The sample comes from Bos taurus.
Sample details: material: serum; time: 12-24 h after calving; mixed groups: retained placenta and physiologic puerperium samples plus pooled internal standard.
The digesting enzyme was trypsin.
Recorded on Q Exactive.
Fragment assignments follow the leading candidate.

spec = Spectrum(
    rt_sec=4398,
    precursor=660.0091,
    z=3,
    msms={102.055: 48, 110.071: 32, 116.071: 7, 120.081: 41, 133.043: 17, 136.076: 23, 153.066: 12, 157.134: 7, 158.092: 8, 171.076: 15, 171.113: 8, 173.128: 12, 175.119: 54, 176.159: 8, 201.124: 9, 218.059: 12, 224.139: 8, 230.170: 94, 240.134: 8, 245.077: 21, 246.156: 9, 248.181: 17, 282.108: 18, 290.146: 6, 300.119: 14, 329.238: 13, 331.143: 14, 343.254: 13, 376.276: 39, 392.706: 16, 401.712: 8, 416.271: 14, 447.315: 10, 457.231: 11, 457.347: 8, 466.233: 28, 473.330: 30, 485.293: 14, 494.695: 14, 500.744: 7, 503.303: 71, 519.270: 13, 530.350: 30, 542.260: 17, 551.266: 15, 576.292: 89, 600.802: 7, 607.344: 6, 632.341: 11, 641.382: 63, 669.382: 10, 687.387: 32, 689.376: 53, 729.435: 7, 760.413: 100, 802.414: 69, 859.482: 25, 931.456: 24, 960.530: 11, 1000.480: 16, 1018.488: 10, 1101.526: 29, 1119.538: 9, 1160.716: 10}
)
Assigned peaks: y1+ at 175.119; y2+ at 246.156; y4+ at 519.270; y5+ at 576.292; y6+ at 689.376; y7+ at 760.413; y8+ at 859.482; y9+ at 960.530; b1+ at 329.238; b2+ at 416.271; b3+ at 503.303; b5+ at 687.387; b6+ at 802.414; b7+ at 931.456; b8+ at 1018.488; b9+ at 1119.538; y1-NH3+ at 158.092; b3-H2O+ at 485.293; b5-H2O+ at 669.382; b8-H2O+ at 1000.480; b9-H2O+ at 1101.526; internal VA at 171.113; internal TV-CO at 173.128; internal TV at 201.124; internal GC(+57.02) at 218.059; internal DE at 245.077; internal PSD-H2O at 282.108; internal PSD at 300.119; internal LGC(+57.02) at 331.143; imm. E at 102.055; imm. C(cam) at 133.043; cleaved tag at 230.170
Putative peptide: (+229.16)-VSSPSDESTVALGC(+57.02)LAR - very strong, 99%
Modifications: a TMT 6/10/11-plex tag on the N-terminus and carbamidomethylation on C14
Chemical formula: C79[13C]4H141N22[15N]O30S
Calculated mass: 1977.0040 Da
Precursor mass error: +0.7 ppm
Intensity explained: 64%
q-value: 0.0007
Precursor neutral mass: 1977.005 Da
Cleavage: one end was not made by the enzyme